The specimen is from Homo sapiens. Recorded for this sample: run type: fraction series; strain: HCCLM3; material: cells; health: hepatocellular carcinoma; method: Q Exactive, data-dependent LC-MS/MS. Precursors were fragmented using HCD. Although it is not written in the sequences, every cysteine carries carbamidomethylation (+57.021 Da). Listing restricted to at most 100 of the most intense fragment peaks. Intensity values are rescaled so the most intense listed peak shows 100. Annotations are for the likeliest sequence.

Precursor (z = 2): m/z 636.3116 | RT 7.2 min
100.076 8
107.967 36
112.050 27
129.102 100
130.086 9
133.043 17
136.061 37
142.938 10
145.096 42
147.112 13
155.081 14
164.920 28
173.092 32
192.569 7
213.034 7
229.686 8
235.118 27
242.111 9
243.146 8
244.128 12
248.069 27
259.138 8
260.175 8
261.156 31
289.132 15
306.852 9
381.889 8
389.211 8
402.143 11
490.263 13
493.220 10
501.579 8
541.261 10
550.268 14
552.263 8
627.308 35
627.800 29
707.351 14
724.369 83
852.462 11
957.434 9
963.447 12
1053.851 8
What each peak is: 129.10 (y1-H2O), 130.09 (y1-NH3), 133.04 (imm(C(cam))), 145.10 (a2), 147.11 (y1), 155.08 (b2-H2O), 173.09 (b2), 235.12 (internal PH), 242.11 (b3-H2O), 243.15 (y2-H2O), 244.13 (y2-NH3), 248.07 (internal SC), 261.16 (y2), 289.13 (internal CK), 389.21 (y3), 402.14 (b4-H2O), 490.26 (y4), 541.26 (y9-H2O++), 550.27 (y9++), 627.31 (precursor-H2O++), 627.80 (precursor-NH3++), 707.35 (y6-NH3), 724.37 (y6), 852.46 (y7)
Shortlist:
* ATSCKPHTQNK: 99%
Share of listed intensity explained: 70% | Protein match: Zinc finger MYM-type protein 4 (ZMYM4, Q5VZL5) | Location: 956-966 | Measured neutral mass: 1270.609 Da | Order not fixed by the main ion series: A1-T2, S3-C4, P6-H7